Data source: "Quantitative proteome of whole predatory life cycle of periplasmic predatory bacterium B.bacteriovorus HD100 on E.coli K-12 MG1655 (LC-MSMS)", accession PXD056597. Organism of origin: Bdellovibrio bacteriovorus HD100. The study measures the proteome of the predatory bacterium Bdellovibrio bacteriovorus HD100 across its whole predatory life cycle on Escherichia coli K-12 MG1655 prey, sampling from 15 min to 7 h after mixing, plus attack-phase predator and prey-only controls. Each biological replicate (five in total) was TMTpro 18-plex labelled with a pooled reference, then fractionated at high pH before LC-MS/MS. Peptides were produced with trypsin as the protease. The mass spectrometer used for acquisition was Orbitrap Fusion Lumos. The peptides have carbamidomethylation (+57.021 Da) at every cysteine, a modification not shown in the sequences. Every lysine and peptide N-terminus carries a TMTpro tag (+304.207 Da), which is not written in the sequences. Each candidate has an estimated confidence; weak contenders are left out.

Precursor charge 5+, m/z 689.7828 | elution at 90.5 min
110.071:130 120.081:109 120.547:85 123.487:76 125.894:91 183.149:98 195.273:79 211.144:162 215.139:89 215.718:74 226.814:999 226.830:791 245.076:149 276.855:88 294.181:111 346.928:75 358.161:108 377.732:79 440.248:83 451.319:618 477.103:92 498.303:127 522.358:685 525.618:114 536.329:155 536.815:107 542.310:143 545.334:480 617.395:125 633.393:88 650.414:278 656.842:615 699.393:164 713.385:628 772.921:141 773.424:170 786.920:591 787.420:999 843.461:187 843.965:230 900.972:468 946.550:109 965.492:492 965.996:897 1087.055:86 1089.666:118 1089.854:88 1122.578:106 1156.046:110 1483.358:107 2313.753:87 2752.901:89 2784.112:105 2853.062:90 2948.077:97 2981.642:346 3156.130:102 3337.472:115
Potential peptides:
  VGLTEAAHGGDLFLDEIEALPLTQQAK - 90%
Chemical formula: C142[13C]14H252N34[15N]4O48
Monoisotopic mass: 3443.8797 Da
Precursor mass error: -0.6 ppm
Share of listed intensity explained: 64%
Backbone bonds with an ion: 12 of 26
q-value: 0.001
Protein match: Transcriptional regulator (dctD, Q6MJ90)
Protein positions: 224-250
Taxon: Bdellovibrio bacteriovorus
Measured neutral mass: 3443.878 Da
Order not fixed by the main ion series: V1-A7, G9-D11, I17-L20, P21-Q24
Interpreted peaks:
| m/z | ion |
|---|---|
| 451.32 | y1 |
| 522.36 | y2 |
| 650.41 | y3 |
| 1089.67 | y7 |
| 545.33 | y7 2+ |
| 946.55 | b7 |
| 542.31 | b8 2+ |
| 656.84 | b11 2+ |
| 713.39 | b12 2+ |
| 786.92 | b13 2+ |
| 843.46 | b14 2+ |
| 900.97 | b15 2+ |
| 965.49 | b16 2+ |
| 633.39 | y3-NH3 |
| 536.33 | y7-H2O 2+ |
| 536.82 | y7-NH3 2+ |
| 183.15 | internal LP-CO |
| 211.14 | internal LP |
| 215.14 | internal LT |
| 245.08 | internal DE |
| 358.16 | internal LDE |
| 440.25 | internal PLTQ |
| 110.07 | imm H |
| 120.08 | imm F |
| 787.42 | b13 2+ M+1 |
| 843.97 | b14 2+ M+1 |
| 966.00 | b16 2+ M+1 |